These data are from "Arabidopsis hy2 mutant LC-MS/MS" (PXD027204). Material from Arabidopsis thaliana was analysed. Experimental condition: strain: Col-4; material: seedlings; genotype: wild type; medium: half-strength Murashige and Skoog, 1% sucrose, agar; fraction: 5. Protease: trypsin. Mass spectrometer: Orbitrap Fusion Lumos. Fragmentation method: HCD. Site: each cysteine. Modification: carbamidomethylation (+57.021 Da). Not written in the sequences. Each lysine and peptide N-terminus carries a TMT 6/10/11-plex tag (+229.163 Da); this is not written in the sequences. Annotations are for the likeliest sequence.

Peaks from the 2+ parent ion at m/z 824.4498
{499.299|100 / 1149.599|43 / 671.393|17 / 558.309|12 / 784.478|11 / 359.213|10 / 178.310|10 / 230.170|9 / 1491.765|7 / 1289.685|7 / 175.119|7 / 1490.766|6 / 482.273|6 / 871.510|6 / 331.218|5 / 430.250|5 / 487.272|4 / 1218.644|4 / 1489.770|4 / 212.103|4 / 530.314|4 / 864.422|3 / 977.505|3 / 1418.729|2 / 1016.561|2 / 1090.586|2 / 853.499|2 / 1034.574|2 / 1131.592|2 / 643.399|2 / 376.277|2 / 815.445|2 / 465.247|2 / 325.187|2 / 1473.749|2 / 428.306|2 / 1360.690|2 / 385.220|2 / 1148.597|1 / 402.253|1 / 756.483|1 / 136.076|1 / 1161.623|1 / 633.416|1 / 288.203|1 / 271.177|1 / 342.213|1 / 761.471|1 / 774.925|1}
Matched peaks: y1 +R (175.119) | y2 +L (288.203) | y4 +PN (499.299) | y7 +SYD (864.422) | y8 +L (977.505) | y9 +L (1090.586) | y10 +A (1161.623) | y11 +G (1218.644) | y12 +A (1289.685) | b1 +E (359.213) | b2 +A (430.250) | b3 +G (487.272) | b4 +A (558.309) | b5 +L (671.393) | b6 +L (784.478) | b7 +S (871.510) | b8 +Y (1034.574) | b9 +D (1149.599) | b11 +PN (1360.690) | y2-NH3 (271.177) | y3-NH3 (385.220) | y4-NH3 (482.273) | b7-H2O (853.499) | b8-H2O (1016.561) | b9-H2O (1131.592) | a1 (331.218) | a4 (530.314) | a5 (643.399) | a6 (756.483) | p-H2O++ (815.445) | internal PN (212.103) | internal PNL (325.187) | immonium Y (136.076) | whole tag (230.170)
Proposed peptides: {"EAGALLSYDPNLR": "99%"}
Modifications: only the fixed ones; Error: +1.2 ppm; Share of listed intensity explained: 87%; Bond coverage: 11 of 12; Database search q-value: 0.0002